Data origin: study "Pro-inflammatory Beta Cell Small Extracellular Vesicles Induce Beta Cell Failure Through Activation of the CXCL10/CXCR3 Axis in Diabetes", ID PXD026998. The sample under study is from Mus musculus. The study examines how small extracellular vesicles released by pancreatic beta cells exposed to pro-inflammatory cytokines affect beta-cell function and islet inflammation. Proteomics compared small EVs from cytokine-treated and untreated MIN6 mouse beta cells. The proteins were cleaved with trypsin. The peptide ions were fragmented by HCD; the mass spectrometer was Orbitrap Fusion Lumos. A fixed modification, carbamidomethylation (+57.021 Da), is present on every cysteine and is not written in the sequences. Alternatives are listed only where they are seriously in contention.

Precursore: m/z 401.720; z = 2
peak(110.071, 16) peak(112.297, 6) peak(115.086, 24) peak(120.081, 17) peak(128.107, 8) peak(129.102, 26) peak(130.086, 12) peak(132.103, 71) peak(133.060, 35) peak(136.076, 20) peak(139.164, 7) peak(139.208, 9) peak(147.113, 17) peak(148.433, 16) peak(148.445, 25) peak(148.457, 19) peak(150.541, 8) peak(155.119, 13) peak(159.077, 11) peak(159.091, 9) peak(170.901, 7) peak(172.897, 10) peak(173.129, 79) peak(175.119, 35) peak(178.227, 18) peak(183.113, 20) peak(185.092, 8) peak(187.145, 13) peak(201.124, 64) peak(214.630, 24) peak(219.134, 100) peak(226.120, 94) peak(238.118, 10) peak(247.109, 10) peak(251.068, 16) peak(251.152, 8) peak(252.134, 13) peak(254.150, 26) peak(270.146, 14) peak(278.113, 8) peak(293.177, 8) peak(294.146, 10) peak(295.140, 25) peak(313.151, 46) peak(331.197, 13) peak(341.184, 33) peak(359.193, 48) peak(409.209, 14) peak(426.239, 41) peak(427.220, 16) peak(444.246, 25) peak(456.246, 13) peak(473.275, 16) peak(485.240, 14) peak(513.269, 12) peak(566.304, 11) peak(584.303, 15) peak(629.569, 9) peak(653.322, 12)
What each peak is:
| m/z | ion |
|---|---|
| 132.103 | y1+ |
| 219.134 | y2+ |
| 444.246 | y4+ |
| 201.124 | b2+ |
| 359.193 | b4+ |
| 456.246 | b5+ |
| 584.303 | b6+ |
| 426.239 | y4-H2O+ |
| 427.220 | y4-NH3+ |
| 513.269 | y5-H2O+ |
| 183.113 | b2-H2O+ |
| 254.150 | b3-H2O+ |
| 341.184 | b4-H2O+ |
| 653.322 | b7-H2O+ |
| 173.129 | a2+ |
| 331.197 | a4+ |
| 159.077 | internal-AS |
| 185.092 | internal-SP |
| 226.120 | internal-PQ |
| 295.140 | internal-SPQ-H2O |
| 313.151 | internal-SPQ |
Match: VTASPQSL (95%)
PTMs: none
Chemical formula: C34H59N9O13
Theoretical neutral mass: 801.4232 Da
Bond coverage: 5 of 7
Observed mass: 801.425 Da
Specificity: one end was not made by the enzyme
Order not fixed by the main ion series: V1-T2, A3-S4